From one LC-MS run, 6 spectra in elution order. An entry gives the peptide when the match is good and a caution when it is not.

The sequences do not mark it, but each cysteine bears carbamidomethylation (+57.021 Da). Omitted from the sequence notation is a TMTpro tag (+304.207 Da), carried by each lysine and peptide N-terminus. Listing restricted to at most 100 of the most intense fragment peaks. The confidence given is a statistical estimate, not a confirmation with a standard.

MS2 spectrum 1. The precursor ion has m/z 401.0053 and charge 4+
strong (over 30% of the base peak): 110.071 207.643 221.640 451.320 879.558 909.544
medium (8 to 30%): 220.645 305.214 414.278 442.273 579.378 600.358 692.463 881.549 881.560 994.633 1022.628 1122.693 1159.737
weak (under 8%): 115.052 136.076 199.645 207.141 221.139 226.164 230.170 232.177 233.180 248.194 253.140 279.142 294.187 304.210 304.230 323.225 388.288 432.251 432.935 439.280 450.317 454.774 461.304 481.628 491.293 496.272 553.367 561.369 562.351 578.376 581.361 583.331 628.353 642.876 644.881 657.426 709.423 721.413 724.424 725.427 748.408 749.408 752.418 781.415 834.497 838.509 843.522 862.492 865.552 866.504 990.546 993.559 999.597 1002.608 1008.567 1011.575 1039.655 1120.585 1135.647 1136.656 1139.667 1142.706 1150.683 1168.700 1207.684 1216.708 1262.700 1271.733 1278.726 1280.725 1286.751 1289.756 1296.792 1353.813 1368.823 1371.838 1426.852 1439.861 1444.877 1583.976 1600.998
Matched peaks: nothing assigned
Proposed sequence: unidentified

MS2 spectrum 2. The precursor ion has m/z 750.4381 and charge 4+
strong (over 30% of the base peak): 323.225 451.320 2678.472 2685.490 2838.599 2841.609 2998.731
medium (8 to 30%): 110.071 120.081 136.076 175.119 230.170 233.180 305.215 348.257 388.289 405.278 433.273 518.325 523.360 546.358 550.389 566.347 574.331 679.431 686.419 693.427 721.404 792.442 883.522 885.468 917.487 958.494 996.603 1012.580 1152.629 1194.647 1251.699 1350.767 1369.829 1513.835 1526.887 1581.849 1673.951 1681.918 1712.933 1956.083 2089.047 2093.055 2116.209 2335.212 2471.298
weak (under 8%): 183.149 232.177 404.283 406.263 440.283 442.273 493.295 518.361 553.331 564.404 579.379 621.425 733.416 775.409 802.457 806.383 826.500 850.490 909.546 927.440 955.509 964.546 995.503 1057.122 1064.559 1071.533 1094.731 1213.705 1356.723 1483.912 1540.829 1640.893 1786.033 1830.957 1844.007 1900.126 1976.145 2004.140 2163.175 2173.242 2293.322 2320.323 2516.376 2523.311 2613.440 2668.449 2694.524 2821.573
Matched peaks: 451.320 y1 +K, 564.404 y2 +I, 1976.145 y15, 433.273 b1 +Q, 546.358 b2 +L, 909.546 b5 +LD(+21.98)L, 964.546 b14^2, 1152.629 b18-H2O^2, 405.278 a1, 518.361 a2, 2998.731 precursor, 110.071 imm H, 305.215 whole tag
Proposed sequence: QLLDLNLTLQHLQAAHADLIK with a sodium ion in place of a proton (+21.982 Da) (unlocalised)
Est. probability: 0.40
Also possible: nothing close

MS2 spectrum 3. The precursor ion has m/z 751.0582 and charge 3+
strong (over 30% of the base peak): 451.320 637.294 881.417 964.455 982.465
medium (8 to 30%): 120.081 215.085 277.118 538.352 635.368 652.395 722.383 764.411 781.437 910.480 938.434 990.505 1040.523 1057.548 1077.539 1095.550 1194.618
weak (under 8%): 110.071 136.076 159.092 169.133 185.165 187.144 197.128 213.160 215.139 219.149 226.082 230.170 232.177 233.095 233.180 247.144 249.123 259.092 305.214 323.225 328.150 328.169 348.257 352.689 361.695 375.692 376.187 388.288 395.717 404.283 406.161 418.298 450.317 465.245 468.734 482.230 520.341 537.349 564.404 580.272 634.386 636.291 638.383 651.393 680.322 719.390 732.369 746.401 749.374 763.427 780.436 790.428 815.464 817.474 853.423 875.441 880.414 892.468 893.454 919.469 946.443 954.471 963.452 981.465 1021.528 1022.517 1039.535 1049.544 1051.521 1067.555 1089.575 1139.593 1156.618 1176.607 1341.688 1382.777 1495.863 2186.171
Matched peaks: 451.320 y1 +K, 538.352 y2 +S, 652.395 y3 +N, 781.437 y4 +E, 910.480 y5 +E, 1057.548 y6 +F, 1156.618 y7 +V, 465.245 b1 +C, 580.272 b2 +N(+0.98), 637.294 b3 +G, 881.417 b5 +LM, 982.465 b6 +T, 1095.550 b7 +I, 1194.618 b8 +V, 1341.688 b9 +F, 520.341 y2-H2O, 634.386 y3-H2O, 635.368 y3-NH3, 763.427 y4-H2O, 764.411 y4-NH3, 892.468 y5-H2O, 893.454 y5-NH3, 1039.535 y6-H2O, 1040.523 y6-NH3, 1139.593 y7-NH3, 732.369 b4-H2O, 964.455 b6-H2O, 1077.539 b7-H2O, 1176.607 b8-H2O, 853.423 a5, 954.471 a6, 1067.555 a7, 185.165 internal IV-CO, 187.144 internal TI-CO, 197.128 internal TI-H2O, 213.160 internal IV, 215.085 internal MT-H2O, 215.139 internal TI, 219.149 internal VF-CO, 233.095 internal MT, 247.144 internal VF, 249.123 internal FE-CO, 259.092 internal EE, 277.118 internal FE, 376.187 internal VFE, 406.161 internal FEE, 120.081 imm F, 305.214 whole tag
Proposed sequence: CN(+0.98)GLMTIVFEENSK
Est. probability: 0.99
Also possible: nothing close
Bond coverage: 12 of 13 | Residues the ladder does not order: L4-M5

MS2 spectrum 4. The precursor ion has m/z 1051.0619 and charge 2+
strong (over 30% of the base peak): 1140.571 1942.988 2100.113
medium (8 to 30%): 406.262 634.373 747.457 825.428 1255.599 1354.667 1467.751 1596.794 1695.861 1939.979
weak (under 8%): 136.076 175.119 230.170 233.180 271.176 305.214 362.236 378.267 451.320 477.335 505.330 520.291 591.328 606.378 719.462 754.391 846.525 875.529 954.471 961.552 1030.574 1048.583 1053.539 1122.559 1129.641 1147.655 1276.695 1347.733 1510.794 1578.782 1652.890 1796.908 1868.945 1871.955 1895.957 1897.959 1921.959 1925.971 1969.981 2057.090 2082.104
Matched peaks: 175.119 y1 +R, 520.291 y4 +TML, 591.328 y5 +A, 754.391 y6 +Y, 825.428 y7 +A, 954.471 y8 +E, 1053.539 y9 +V, 1140.571 y10 +S, 1255.599 y11 +D, 1354.667 y12 +V, 1467.751 y13 +I, 1596.794 y14 +E, 1695.861 y15 +V, 406.262 b1 +T, 505.330 b2 +V, 634.373 b3 +E, 747.457 b4 +I, 846.525 b5 +V, 961.552 b6 +D, 1048.583 b7 +S, 1147.655 b8 +V, 1276.695 b9 +E, 1347.733 b10 +A, 1510.794 b11 +Y, 271.176 y2-NH3, 1122.559 y10-H2O, 1578.782 y14-H2O, 1030.574 b7-H2O, 1129.641 b8-H2O, 378.267 a1, 477.335 a2, 606.378 a3, 719.462 a4, 136.076 imm Y, 305.214 whole tag
Proposed sequence: TVEIVDSVEAYATMLR
Est. probability: 0.99
Also possible: nothing close
Bond coverage: 13 of 15 | Source protein: Phosphoglucomutase-1 (Pgm1, P38652) | Residues the ladder does not order: T13-L15

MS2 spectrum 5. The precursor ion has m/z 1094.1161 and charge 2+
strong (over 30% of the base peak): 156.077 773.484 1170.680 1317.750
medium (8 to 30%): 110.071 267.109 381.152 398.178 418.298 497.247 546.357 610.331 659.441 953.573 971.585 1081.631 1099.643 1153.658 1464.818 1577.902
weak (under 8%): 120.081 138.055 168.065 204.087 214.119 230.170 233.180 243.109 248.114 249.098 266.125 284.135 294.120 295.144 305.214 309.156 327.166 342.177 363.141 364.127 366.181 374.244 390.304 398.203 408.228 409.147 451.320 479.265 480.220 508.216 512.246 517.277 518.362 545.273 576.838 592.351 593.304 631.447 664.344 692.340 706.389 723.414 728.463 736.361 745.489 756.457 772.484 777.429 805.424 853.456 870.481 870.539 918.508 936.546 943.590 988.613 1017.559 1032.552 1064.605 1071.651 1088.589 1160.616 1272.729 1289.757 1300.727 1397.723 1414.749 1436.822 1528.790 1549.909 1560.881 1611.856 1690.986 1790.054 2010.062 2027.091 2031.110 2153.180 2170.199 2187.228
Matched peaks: 156.077 y1 +H, 284.135 y2 +Q, 398.178 y3 +N, 497.247 y4 +V, 610.331 y5 +L, 723.414 y6 +L, 870.481 y7 +F, 1017.559 y8 +F, 1088.589 y9 +A, 1414.749 y12 +PTQ, 1528.790 y13 +N, 418.298 b1 +L, 546.357 b2 +Q, 659.441 b3 +L, 773.484 b4 +N, 870.539 b5 +P, 971.585 b6 +T, 1099.643 b7 +Q, 1170.680 b8 +A, 1317.750 b9 +F, 1464.818 b10 +F, 1577.902 b11 +L, 1690.986 b12 +L, 1790.054 b13 +V, 266.125 y2-H2O, 267.109 y2-NH3, 381.152 y3-NH3, 480.220 y4-NH3, 593.304 y5-NH3, 706.389 y6-NH3, 853.456 y7-NH3, 1397.723 y12-NH3, 756.457 b4-NH3, 953.573 b6-H2O, 1081.631 b7-H2O, 1153.658 b8-NH3, 1300.727 b9-NH3, 1560.881 b11-NH3, 390.304 a1, 518.362 a2, 631.447 a3, 745.489 a4, 943.590 a6, 1071.651 a7, 1289.757 a9, 1436.822 a10, 1549.909 a11, 2187.228 precursor, 214.119 internal VN, 243.109 internal NQ, 295.144 internal FF, 309.156 internal PTQ-H2O, 327.166 internal PTQ, 342.177 internal VNQ, 366.181 internal AFF, 374.244 internal FLL, 398.203 internal PTQA, 408.228 internal FFL, 479.265 internal AFFL, 545.273 internal PTQAF, 692.340 internal PTQAFF, 110.071 imm H, 120.081 imm F, 305.214 whole tag
Proposed sequence: LQLNPTQAFFLLVNQH
Est. probability: 0.99
Also possible: nothing close
Bond coverage: 15 of 15 | Source protein: Microtubule-associated protein 1 light chain 3 alpha (Map1lc3a, Q6XVN8) | Residues the ladder does not order: none

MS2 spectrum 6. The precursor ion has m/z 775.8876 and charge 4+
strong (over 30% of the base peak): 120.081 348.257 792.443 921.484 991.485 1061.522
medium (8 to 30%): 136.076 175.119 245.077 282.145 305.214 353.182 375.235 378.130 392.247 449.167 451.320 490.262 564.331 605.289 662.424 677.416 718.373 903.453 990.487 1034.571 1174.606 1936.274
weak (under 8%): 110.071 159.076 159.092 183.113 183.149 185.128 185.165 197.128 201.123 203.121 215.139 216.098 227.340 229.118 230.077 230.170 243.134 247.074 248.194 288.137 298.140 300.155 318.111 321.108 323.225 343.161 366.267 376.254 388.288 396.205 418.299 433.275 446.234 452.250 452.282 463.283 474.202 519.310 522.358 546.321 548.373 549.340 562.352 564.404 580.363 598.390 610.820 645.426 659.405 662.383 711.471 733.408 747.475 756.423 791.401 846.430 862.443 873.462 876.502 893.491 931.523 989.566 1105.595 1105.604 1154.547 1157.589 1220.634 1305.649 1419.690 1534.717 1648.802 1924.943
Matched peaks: 175.119 y1 +R, 375.235 y3 +SI, 490.262 y4 +D, 605.289 y5 +D, 718.373 y6 +L, 846.430 y7 +Q, 903.453 y8 +G, 990.487 y9 +S, 1061.522 y10 +A, 1174.606 y11 +I, 1305.649 y12 +M, 1419.690 y13 +N, 1534.717 y14 +D, 376.254 b1 +A, 463.283 b2 +S, 564.331 b3 +T, 677.416 b4 +L, 792.443 b5 +D, 921.484 b6 +E, 1034.571 b7 +I, 1105.604 b8 +A, 1220.634 b9 +D, 1157.589 y11-NH3, 546.321 b3-H2O, 659.405 b4-H2O, 348.257 a1, 893.491 a6, 159.076 internal AS, 183.113 internal SI-H2O, 185.128 internal IA, 197.128 internal TL-H2O, 201.123 internal SI, 215.139 internal TL, 216.098 internal ASG, 229.118 internal LD, 230.077 internal DN, 243.134 internal EI, 245.077 internal DE, 247.074 internal DM, 300.155 internal IAD, 318.111 internal ADM, 343.161 internal LDN, 474.202 internal LDNM, 305.214 whole tag, 991.485 y9 M+1
Proposed sequence: ASTLDEIADMVLDNMIASGQLDDSIR via the M+3 peak
Est. probability: 0.65
Also possible: ASTLDEIADMVLDN(+0.98)MIASGQLDDSIR via the M+2 peak (prob. 0.25)
Either deamidation, or the instrument picked a heavier isotope.
Source protein: Sodium bicarbonate cotransporter 3 (Slc4a7, Q9R1N3)

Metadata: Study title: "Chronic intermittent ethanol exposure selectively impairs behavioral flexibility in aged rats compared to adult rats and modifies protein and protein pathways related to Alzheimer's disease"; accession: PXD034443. This one is from Rattus norvegicus. Protein cleavage by trypsin. Recorded on Q Exactive HF.